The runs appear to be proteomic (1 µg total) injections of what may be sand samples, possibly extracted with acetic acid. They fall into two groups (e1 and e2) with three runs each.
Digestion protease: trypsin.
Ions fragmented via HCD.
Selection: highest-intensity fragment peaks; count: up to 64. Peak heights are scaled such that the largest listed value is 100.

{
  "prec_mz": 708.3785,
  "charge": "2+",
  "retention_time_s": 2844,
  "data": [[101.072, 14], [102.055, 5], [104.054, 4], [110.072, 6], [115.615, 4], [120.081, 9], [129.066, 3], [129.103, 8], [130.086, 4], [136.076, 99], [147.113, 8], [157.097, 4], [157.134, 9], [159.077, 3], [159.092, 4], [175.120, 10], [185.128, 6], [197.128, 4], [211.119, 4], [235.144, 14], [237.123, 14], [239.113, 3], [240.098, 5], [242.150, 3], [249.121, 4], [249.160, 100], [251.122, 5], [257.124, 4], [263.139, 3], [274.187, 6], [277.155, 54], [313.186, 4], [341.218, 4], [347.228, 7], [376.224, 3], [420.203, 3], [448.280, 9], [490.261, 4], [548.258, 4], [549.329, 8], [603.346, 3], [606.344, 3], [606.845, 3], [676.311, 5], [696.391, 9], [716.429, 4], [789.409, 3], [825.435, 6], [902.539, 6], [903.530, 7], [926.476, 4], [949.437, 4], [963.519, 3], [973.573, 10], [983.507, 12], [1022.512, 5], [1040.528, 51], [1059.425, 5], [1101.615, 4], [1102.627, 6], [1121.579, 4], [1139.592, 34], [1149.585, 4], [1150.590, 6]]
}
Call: LYVGGTEFTTSIK (confidence 99%)
Elemental formula: C65H102N14O21
Monoisotopic mass: 1414.7344 Da
Precursor error: +5.7 ppm
Bonds covered: 10 of 12
Precursor neutral mass: 1414.742 Da
Peak assignments: 102.06 -> immonium E, 120.08 -> immonium F, 129.10 -> y1-H2O, 130.09 -> y1-NH3, 136.08 -> immonium Y, 147.11 -> y1, 157.10 -> int VG, 159.08 -> int GT, 235.14 -> int YV-CO, 249.16 -> a2, 263.14 -> int YV, 277.16 -> b2, 347.23 -> y3, 376.22 -> b3, 448.28 -> y4, 490.26 -> b5, 549.33 -> y5, 696.39 -> y6, 825.44 -> y7, 926.48 -> y8, 983.51 -> y9, 1022.51 -> y10-H2O, 1040.53 -> y10, 1121.58 -> y11-H2O, 1139.59 -> y11